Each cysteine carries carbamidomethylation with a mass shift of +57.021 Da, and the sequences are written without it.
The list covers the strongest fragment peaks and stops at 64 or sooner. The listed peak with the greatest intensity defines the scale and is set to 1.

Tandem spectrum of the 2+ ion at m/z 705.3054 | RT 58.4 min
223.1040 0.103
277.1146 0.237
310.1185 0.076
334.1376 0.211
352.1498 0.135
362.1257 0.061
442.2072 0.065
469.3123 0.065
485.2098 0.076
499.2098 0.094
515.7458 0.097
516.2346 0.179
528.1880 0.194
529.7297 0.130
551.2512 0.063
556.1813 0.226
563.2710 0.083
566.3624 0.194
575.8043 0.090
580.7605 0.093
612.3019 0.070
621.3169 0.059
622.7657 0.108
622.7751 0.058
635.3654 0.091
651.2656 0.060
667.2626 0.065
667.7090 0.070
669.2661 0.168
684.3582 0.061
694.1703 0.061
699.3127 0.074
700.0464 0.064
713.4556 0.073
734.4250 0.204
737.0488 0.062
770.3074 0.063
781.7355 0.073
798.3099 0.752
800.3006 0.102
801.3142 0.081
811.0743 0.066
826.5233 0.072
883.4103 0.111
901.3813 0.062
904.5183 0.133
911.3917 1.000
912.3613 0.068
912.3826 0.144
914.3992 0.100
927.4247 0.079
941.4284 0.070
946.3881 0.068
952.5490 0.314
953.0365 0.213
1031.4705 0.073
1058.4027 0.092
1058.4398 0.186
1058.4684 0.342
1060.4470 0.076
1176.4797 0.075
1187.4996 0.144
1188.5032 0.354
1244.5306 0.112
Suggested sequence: MDDGHLEIFEGF
Chance of being right: 99%
Calculated mass: 1408.5969 Da
Matched intensity: 44%
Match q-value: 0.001
Protein's organism: Candidatus Lokiarchaeum
Precursor neutral mass: 1408.596 Da
Specificity: one end was not made by the enzyme
Stretches of unproven order: M1-H5
Ion assignments: y2+ at 223.1040; y3-H2O+ at 334.1376; y3+ at 352.1498; y9-H2O++ at 515.7458; a5+ at 528.1880; b9++ at 529.7297; b5+ at 556.1813; y5+ at 612.3019; b11++ at 622.7657; b6+ at 669.2661; a7+ at 770.3074; b7+ at 798.3099; b8+ at 911.3917; b9+ at 1058.4684; b10+ at 1187.4996; b11+ at 1244.5306

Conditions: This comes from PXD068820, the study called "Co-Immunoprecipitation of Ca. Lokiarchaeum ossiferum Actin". organism=Candidatus Lokiarchaeum ossiferum. Digestion of the proteins employed trypsin. Instrument | timsTOF HT.